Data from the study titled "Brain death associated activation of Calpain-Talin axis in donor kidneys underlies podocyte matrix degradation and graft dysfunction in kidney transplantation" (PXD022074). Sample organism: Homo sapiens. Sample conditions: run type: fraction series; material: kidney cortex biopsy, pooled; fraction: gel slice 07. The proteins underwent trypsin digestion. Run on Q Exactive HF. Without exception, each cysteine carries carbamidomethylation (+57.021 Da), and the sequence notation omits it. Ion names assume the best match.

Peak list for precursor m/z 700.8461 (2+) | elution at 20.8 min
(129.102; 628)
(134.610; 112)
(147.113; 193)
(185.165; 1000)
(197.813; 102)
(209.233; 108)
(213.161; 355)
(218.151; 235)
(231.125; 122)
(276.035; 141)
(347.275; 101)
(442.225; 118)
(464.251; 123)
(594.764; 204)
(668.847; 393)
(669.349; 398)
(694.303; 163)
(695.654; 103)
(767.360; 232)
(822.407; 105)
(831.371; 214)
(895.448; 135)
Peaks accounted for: 147.113 y_1+; 218.151 y_2+; 464.251 y_4+; 694.303 y_6+; 831.371 y_7+; 594.764 y_10++; 213.161 b_2+; 442.225 b_4+; 822.407 b_7+; 129.102 y_1-H2O+; 767.360 y_7-CH4SO+; 185.165 a_2+; 668.847 prec-CH4SO++; 669.349 prec-CH4SO++ isotope
Top candidate: VINDKHDDVM(ox)AK [firm, 99%]
Formula: C58H97N17O21S
Precursor error: +0.8 ppm
Explained intensity: 83%
Bonds covered: 8 of 11
Protein match: 26S proteasome non-ATPase regulatory subunit 1 (PSMD1, Q99460)
Protein's organism: Homo sapiens